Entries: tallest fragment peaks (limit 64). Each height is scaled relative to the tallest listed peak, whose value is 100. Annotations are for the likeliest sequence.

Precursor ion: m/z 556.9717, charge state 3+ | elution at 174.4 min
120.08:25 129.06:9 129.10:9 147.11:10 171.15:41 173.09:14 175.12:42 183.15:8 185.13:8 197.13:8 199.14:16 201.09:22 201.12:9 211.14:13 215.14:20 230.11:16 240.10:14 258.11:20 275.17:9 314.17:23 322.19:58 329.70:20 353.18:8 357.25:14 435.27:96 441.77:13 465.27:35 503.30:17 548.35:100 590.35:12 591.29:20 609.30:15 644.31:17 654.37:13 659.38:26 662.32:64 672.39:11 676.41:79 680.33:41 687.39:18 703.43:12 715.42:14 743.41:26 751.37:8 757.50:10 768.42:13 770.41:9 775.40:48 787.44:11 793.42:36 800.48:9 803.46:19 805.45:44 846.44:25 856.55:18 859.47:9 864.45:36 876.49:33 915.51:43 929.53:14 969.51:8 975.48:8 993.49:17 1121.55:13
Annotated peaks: 175.12 y(1), 215.14 a(2), 314.17 int(LAE), 353.18 b(3)-H2O, 591.29 b(5)-H2O, 609.30 b(5), 659.38 y(5)-NH3, 662.32 b(6)-H2O, 676.41 y(5), 680.33 b(6), 775.40 b(7)-H2O, 787.44 y(6)-H2O, 793.42 b(7), 805.45 y(6), 846.44 b(8)-H2O, 859.47 y(7)-NH3, 864.45 b(8), 876.49 y(7), 975.48 b(9)-H2O, 993.49 b(9)
Top candidate: EIQHTALAEKLLM(+15.99)R
How sure: probable
Mods: oxidation on M13; Molecular formula: C72H125N21O22S; Monoisotopic mass: 1667.9029 Da; Precursor mass error: -5.7 ppm; Share of listed intensity explained: 41%; Backbone bonds with an ion: 6 of 13; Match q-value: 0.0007; Observed mass: 1667.893 Da

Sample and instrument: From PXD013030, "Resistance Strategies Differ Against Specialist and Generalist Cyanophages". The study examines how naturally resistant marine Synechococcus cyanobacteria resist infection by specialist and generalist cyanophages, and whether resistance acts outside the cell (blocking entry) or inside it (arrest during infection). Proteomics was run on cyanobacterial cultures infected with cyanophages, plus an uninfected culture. Conditions of this sample: organism: Synechococcus; treatment: cyanophage infection. Digest: trypsin. Which instrument and fragmentation? Q Exactive and HCD.